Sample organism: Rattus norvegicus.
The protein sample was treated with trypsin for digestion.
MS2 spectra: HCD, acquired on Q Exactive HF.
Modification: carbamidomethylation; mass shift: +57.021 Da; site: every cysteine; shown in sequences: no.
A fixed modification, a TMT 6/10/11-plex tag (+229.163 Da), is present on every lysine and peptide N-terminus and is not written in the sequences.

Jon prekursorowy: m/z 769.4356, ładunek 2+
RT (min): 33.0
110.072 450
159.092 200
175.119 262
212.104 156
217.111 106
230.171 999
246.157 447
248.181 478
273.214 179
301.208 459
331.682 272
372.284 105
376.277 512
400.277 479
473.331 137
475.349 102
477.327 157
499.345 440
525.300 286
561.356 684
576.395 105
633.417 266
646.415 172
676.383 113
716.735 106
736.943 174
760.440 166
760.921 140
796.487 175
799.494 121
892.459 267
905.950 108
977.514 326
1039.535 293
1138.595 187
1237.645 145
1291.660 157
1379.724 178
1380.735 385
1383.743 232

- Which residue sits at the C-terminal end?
  K, that is, lysine.

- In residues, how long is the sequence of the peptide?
  10 amino acid residues.

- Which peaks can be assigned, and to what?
  y1+ (376.28); y3+ (561.36); y4+ (676.38); y6+ (892.46); y7+ (1039.54); y8+ (1138.60); b1+ (301.21); b2+ (400.28); b3+ (499.35); b4+ (646.42); b7+ (977.51); a1+ (273.21); a2+ (372.28); precursor-NH3++ (760.92); whole tag (230.17)

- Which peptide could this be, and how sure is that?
  AVVFSEDGQK [99%]

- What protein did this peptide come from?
  WD repeat-containing protein 55 (Wdr55, A1L112), residues 89 to 98; the same sequence is also encoded elsewhere (other genes: 1).